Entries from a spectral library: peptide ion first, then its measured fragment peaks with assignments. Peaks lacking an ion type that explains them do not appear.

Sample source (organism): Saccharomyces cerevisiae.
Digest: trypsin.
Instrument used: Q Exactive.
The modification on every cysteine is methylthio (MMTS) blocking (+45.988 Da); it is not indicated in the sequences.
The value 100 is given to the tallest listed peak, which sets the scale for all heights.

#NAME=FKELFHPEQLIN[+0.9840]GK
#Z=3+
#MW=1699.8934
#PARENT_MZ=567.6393
# m/z, relative abundance [%], Ion
120.081, 52.54, Imm-F
129.102, 100.00, y1-18
130.086, 11.16, y1-17
147.112, 12.24, y1
186.124, 3.53, y2-18
204.134, 36.43, y2
259.143, 2.26, b2-17
276.170, 6.93, b2
319.161, 26.98, y3
355.162, 9.24, int PEQ
398.220, 2.63, int LFH
405.213, 3.75, b3
432.243, 3.96, y4
450.245, 6.95, b7^2
468.248, 3.12, int PEQL
509.770, 2.23, y9-18^2
518.773, 2.96, y9^2
527.260, 3.91, int ELFH
545.323, 2.28, y5
581.324, 2.25, int PEQLI
648.852, 2.38, y11^2
656.366, 12.87, y6-17
673.382, 2.43, y6
696.356, 3.83, int PEQLIN[+0.9840]
704.366, 3.88, y12-18^2
774.427, 3.06, a6
802.428, 9.86, b6
881.469, 3.34, b7-18
899.484, 27.22, b7
Confidence: confident, 99%

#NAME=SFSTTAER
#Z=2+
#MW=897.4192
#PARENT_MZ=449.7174
# m/z, relative abundance [%], Ion
74.061, 2.47, Imm-T
84.045, 7.64, Imm-E-18
102.055, 2.29, Imm-E
120.081, 18.70, Imm-F
158.092, 1.26, y1-17
175.119, 11.69, y1
207.112, 100.00, a2
235.107, 17.81, b2
304.128, 1.10, b3-18
304.160, 1.06, y2
322.139, 1.95, b3
358.172, 1.02, y3-17
375.198, 4.25, y3
476.244, 11.74, y4
577.292, 12.26, y5
646.311, 2.96, y6-18
664.324, 56.74, y6
Confidence: confident, 99%

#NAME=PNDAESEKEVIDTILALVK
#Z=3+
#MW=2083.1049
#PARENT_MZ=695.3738
# m/z, relative abundance [%], Ion
147.112, 30.80, y1
212.103, 21.31, b2
246.179, 22.84, y2
327.128, 58.18, b3
491.706, 19.38, b9-18^2
527.208, 22.02, b5
543.386, 30.64, y5
872.544, 100.00, y8
985.625, 28.49, y9
1084.694, 32.30, y10
Confidence: confident, 99%